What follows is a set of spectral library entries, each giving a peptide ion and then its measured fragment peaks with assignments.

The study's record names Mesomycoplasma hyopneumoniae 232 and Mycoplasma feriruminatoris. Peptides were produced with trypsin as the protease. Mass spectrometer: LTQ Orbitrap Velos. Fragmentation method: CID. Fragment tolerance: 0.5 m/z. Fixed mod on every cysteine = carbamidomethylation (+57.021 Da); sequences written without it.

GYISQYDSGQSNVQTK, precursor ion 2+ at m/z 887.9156
334.20  7.5 <b3> | 358.16  9.8 <y3-H2O> | 359.18  7.1 | 376.18  18.8 <y3> | 418.20  7.2 | 421.26  8.5 <b4> | 475.25  12.5 <y4> | 532.35  7.9
549.31  7.0 <b5> | 581.15  8.9 | 589.29  18.1 <y5> | 676.35  47.6 <y6> | 677.42  21.3 <y6 13C> | 694.32  13.2 <b6-H2O> | 695.35  11.2 | 712.43  24.4 <b6 or y13-H2O²⁺>
721.30  15.0 <y13²⁺> | 769.10  14.5 | 778.06  17.6 <y14²⁺> | 787.41  7.5 <y7-NH3> | 804.49  14.7 <y7> | 805.58  10.8 | 827.40  13.7 <b7> | 833.74  8.4
836.83  13.7 | 843.55  8.7 | 844.49  11.7 | 848.61  14.4 | 861.40  39.5 <y8> | 914.49  7.3 <b8> | 930.67  8.4 | 948.44  60.6 <y9>
949.49  16.4 <y9 13C> | 972.72  7.3 | 979.18  22.3 | 980.16  7.4 | 998.14  14.1 | 1045.53  18.4 | 1046.50  12.3 | 1063.47  100.0 <y10>
1064.52  38.5 <y10 13C> | 1074.24  8.3 | 1081.57  10.5 | 1082.59  9.8 | 1093.25  7.7 | 1099.49  19.5 <b10> | 1100.53  9.1 <b10 13C> | 1130.92  21.1
1131.60  11.8 | 1186.58  10.9 <b11> | 1208.61  8.5 | 1209.56  7.8 | 1226.57  74.9 <y11> | 1227.65  35.6 <y11 13C> | 1354.70  15.3 <y12> | 1364.59  8.3
1382.69  9.3 | 1399.61  19.7 <b13> | 1400.64  13.3 <b13 13C> | 1424.76  8.6 | 1441.60  31.8 <y13> | 1442.69  16.2 <y13 13C> | 1527.72  9.8 <b14> | 1528.74  11.3 <b14 13C>
P(correct): 99%